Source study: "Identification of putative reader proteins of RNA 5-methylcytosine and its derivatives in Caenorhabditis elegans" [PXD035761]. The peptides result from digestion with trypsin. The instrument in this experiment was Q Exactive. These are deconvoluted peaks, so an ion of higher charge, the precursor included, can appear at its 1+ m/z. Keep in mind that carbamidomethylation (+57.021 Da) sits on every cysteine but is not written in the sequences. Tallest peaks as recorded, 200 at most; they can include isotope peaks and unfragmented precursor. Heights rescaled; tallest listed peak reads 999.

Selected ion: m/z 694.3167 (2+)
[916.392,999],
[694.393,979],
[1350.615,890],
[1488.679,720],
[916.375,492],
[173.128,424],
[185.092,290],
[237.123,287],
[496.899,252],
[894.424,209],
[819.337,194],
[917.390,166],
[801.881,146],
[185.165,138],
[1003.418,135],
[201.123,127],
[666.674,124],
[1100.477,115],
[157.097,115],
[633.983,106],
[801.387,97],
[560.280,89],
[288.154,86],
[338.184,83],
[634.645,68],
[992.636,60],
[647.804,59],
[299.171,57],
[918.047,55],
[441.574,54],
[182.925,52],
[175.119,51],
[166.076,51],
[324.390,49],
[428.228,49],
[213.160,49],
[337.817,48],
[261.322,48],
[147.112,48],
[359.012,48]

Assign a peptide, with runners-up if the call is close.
{"SISPSPPSDDEEK": 0.99}

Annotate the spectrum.
y1 (147.11); a2 (173.13); b2 (201.12); b3 (288.15); y7 (819.34); y8 (916.39); y8 M+1 (917.39); y9 (1003.42); y10 (1100.48)

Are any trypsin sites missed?
There are none.